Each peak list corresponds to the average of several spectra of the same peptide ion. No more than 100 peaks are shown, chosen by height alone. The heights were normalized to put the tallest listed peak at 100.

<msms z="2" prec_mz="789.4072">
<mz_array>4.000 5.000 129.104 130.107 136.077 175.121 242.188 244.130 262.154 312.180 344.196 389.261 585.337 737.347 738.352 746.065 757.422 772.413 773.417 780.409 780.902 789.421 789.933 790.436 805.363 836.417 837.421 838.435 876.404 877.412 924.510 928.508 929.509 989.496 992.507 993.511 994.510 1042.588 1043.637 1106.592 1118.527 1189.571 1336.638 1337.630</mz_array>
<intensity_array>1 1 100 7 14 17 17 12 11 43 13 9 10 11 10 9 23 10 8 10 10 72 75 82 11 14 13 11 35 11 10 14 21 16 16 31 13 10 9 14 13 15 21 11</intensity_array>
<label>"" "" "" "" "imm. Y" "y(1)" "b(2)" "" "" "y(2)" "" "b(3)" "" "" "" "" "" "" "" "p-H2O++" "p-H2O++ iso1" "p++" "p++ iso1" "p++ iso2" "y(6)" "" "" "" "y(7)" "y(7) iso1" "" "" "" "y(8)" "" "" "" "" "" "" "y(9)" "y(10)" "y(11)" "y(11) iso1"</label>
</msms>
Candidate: LKFAEIATYNDHR - very high, 99%
PTMs: none
Chemical formula: C71H108N20O21
Matched intensity: 55%

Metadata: This sample is of Escherichia coli origin. Precursors were fragmented using HCD.